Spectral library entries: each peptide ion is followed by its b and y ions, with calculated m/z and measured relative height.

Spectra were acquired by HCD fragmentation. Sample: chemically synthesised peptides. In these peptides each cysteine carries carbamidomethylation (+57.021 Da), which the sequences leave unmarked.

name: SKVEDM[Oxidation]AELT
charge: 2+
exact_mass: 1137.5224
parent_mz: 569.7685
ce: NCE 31
msms:
- [120.066, 50, "y1"]
- [216.134, 4, "b2"]
- [233.150, 24, "y2"]
- [315.203, 4, "b3"]
- [353.657, 22, "b6^2"]
- [389.176, 5, "b7^2"]
- [444.245, 9, "b4"]
- [453.697, 4, "b8^2"]
- [559.272, 18, "b5"]
- [706.308, 25, "b6"]
- [777.345, 52, "b7"]
- [906.387, 100, "b8"]
- [1019.471, 19, "b9"]

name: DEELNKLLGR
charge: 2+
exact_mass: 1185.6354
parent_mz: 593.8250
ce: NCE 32
msms:
- [175.119, 8, "y1"]
- [232.140, 34, "y2"]
- [245.077, 75, "b2"]
- [345.224, 45, "y3"]
- [350.727, 6, "y6^2"]
- [374.119, 77, "b3"]
- [407.269, 17, "y7^2"]
- [458.309, 69, "y4"]
- [471.790, 28, "y8^2"]
- [487.203, 11, "b4"]
- [536.311, 26, "y9^2"]
- [586.404, 50, "y5"]
- [700.446, 100, "y6"]
- [813.531, 50, "y7"]
- [842.425, 7, "b7"]
- [942.573, 42, "y8"]

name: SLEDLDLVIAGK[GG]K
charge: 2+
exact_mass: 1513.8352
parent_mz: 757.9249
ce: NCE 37
msms:
- [147.113, 29, "y1"]
- [201.123, 89, "b2"]
- [330.166, 17, "b3"]
- [389.251, 44, "y2"]
- [445.193, 33, "b4"]
- [446.272, 84, "y3"]
- [517.309, 100, "y4"]
- [558.277, 12, "b5"]
- [630.393, 89, "y5"]
- [673.304, 14, "b6"]
- [729.462, 56, "y6"]
- [786.388, 7, "b7"]
- [842.546, 29, "y7"]
- [885.456, 4, "b8"]
- [957.573, 44, "y8"]
- [1069.578, 4, "b10"]
- [1070.657, 14, "y9"]
- [1185.684, 16, "y10"]
- [1314.726, 13, "y11"]

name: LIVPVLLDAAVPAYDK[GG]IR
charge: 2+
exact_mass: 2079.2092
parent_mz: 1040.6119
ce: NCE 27
msms:
- [175.119, 1, "y1"]
- [227.175, 14, "b2"]
- [326.244, 4, "b3"]
- [423.297, 8, "b4"]
- [522.365, 5, "b5"]
- [530.341, 3, "y3"]
- [635.449, 7, "b6"]
- [645.368, 2, "y4"]
- [748.533, 4, "b7"]
- [779.933, 1, "y13^2"]
- [808.431, 2, "y5"]
- [863.560, 2, "b8"]
- [877.994, 43, "y15^2"]
- [879.468, 1, "y6"]
- [927.528, 11, "y16^2"]
- [934.597, 4, "b9"]
- [976.521, 100, "y7"]
- [1005.634, 12, "b10"]
- [1075.589, 26, "y8"]
- [1104.703, 6, "b11"]
- [1146.627, 20, "y9"]
- [1217.664, 14, "y10"]
- [1332.691, 27, "y11"]
- [1445.775, 20, "y12"]
- [1558.859, 8, "y13"]
- [1657.927, 2, "y14"]
- [1754.980, 11, "y15"]

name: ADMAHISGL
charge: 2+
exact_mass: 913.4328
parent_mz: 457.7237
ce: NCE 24
msms:
- [132.102, 47, "y1"]
- [187.071, 57, "b2"]
- [189.123, 44, "y2"]
- [276.155, 13, "y3"]
- [318.112, 7, "b3"]
- [363.666, 1, "b7^2"]
- [364.692, 21, "y7^2"]
- [389.149, 2, "b4"]
- [389.239, 5, "y4"]
- [392.176, 2, "b8^2"]
- [422.205, 7, "y8^2"]
- [526.208, 18, "b5"]
- [526.298, 20, "y5"]
- [597.336, 44, "y6"]
- [639.292, 23, "b6"]
- [726.324, 36, "b7"]
- [728.376, 100, "y7"]
- [783.345, 35, "b8"]
- [843.403, 43, "y8"]

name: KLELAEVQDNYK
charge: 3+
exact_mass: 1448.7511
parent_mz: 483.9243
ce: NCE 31
msms:
- [147.113, 22, "y1"]
- [242.186, 5, "b2"]
- [278.179, 3, "b5^2"]
- [310.176, 17, "y2"]
- [334.156, 7, "y5^2"]
- [342.700, 2, "b6^2"]
- [371.229, 14, "b3"]
- [383.690, 11, "y6^2"]
- [424.219, 20, "y3"]
- [484.313, 79, "b4"]
- [539.246, 67, "y4"]
- [555.350, 56, "b5"]
- [667.305, 84, "y5"]
- [684.393, 100, "b6"]
- [766.373, 31, "y6"]
- [783.461, 12, "b7"]
- [895.416, 7, "y7"]

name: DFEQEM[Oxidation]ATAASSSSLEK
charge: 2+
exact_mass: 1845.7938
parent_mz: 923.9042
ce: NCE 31
msms:
- [147.113, 23, "y1"]
- [263.103, 73, "b2"]
- [276.155, 32, "y2"]
- [389.239, 17, "y3"]
- [392.145, 53, "b3"]
- [476.271, 23, "y4"]
- [520.204, 23, "b4"]
- [563.304, 33, "y5"]
- [649.246, 37, "b5"]
- [650.336, 36, "y6"]
- [737.368, 82, "y7"]
- [796.282, 11, "b6"]
- [808.405, 91, "y8"]
- [867.319, 7, "b7"]
- [879.442, 87, "y9"]
- [968.367, 10, "b8"]
- [980.490, 100, "y10"]
- [1051.527, 78, "y11"]
- [1198.562, 47, "y12"]
- [1327.605, 37, "y13"]
- [1455.663, 7, "y14"]

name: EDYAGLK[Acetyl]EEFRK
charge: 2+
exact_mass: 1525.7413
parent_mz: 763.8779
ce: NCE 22
msms:
- [147.113, 3, "y1"]
- [245.077, 6, "b2"]
- [303.214, 4, "y2"]
- [408.140, 11, "b3"]
- [450.282, 8, "y3"]
- [479.177, 7, "b4"]
- [524.793, 11, "y8^2"]
- [536.199, 2, "b5"]
- [560.311, 18, "y9^2"]
- [579.325, 7, "y4"]
- [641.843, 100, "y10^2"]
- [649.283, 6, "b6"]
- [690.825, 10, "b11^2"]
- [699.357, 13, "y11^2"]
- [708.367, 13, "y5"]
- [819.388, 4, "b7"]
- [878.473, 22, "y6"]
- [948.431, 4, "b8"]
- [991.557, 7, "y7"]
- [1048.579, 29, "y8"]
- [1077.474, 4, "b9"]
- [1119.616, 14, "y9"]
- [1380.643, 4, "b11"]

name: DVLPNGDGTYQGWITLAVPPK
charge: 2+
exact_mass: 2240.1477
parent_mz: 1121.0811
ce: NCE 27
msms:
- [147.113, 2, "y1"]
- [215.103, 11, "b2"]
- [244.166, 4, "y2"]
- [328.187, 3, "b3"]
- [341.218, 68, "y3"]
- [440.287, 4, "y4"]
- [511.324, 2, "y5"]
- [624.408, 2, "y6"]
- [725.456, 3, "y7"]
- [823.433, 4, "y15^2"]
- [838.540, 3, "y8"]
- [957.491, 100, "y18^2"]
- [1014.033, 20, "y19^2"]
- [1081.641, 8, "y10"]
- [1209.699, 8, "y11"]
- [1372.762, 6, "y12"]
- [1403.623, 3, "b13"]
- [1530.832, 9, "y14"]
- [1702.880, 5, "y16"]
- [1816.923, 3, "y17"]
- [1913.976, 7, "y18"]